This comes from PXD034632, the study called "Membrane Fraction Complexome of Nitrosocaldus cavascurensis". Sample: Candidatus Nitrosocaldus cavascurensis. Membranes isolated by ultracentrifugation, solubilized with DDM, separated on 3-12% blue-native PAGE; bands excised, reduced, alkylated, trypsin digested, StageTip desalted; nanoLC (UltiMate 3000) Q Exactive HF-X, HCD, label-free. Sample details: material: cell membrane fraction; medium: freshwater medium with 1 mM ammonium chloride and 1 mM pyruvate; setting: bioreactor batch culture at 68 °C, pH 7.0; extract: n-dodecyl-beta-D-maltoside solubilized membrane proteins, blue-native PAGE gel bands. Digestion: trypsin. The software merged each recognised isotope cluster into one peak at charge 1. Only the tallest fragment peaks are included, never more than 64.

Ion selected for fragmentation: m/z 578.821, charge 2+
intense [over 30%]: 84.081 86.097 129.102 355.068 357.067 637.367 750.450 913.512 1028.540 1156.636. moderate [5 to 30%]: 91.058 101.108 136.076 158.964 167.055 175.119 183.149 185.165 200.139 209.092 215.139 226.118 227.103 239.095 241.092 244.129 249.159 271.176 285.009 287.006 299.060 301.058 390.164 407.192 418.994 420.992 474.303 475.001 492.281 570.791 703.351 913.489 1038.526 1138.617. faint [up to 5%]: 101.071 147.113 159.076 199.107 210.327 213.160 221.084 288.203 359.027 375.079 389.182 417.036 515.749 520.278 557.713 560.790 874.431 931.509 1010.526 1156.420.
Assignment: KDYIYSVIR
Posterior probability: 99%
PTMs: none; Formula: C54H85N13O15; Theoretical neutral mass: 1155.6288 Da; Intensity explained: 62%; Bonds covered: 7 of 8; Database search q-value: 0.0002; Protein's organism: Candidatus Nitrosocaldus
Assigned peaks: 84.081 imm. K-NH3; 86.097 imm. L/I; 101.108 a1; 136.076 imm. Y; 175.119 y1; 185.165 int. VI-CO; 213.160 int. VI; 226.118 b2-H2O; 227.103 b2-NH3; 244.129 b2; 271.176 y2-NH3; 288.203 y2; 389.182 b3-H2O; 390.164 b3-NH3; 407.192 b3; 474.303 y4; 492.281 a4; 520.278 b4; 637.367 y5; 750.450 y6; 913.512 y7; 1010.526 y8-H2O; 1028.540 y8; 1156.636 precursor